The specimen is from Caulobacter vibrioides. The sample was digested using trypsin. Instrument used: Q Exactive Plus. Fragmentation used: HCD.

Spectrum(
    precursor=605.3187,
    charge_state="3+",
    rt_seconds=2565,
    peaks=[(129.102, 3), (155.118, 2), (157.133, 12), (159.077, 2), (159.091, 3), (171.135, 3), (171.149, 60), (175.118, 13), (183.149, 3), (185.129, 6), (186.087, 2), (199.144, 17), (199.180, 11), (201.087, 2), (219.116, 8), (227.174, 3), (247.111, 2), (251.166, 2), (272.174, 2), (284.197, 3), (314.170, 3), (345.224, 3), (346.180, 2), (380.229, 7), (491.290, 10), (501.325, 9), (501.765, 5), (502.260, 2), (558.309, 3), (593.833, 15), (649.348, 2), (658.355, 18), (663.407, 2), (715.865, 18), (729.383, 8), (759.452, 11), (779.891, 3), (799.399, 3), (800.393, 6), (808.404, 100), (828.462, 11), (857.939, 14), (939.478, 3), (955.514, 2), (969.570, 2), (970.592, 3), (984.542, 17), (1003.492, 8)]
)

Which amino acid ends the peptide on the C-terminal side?
Arginine (R).

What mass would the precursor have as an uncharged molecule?
1812.934 Da, found by subtracting 1.00728 from the m/z and multiplying the difference by 3.

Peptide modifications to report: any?
The answer is no.

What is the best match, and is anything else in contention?
VVGQDEALEAVSDAVRR
Est. probability: 99%

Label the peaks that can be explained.
808.40 = y15++ | 171.15 = a2 | 715.87 = y13++ | 658.36 = y12++ | 199.14 = b2 | 593.83 = y11++ | 857.94 = y16++ | 175.12 = y1 | 157.13 = AL-CO internal | 501.33 = y4 | 185.13 = AL internal | 501.77 = y9++ | 779.89 = y14++ | 314.17 = EAL internal | 558.31 = y10++ | 799.40 = y15-H2O++ | 649.35 = y12-H2O++ | 251.17 = y4++ | 186.09 = GQ internal | 201.09 = EA internal

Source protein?
Chaperone protein ClpB (clpB, Q9A9T4), residues 568 to 584.

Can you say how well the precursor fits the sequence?
Theoretical m/z = 605.3183, thus error = +0.7 ppm.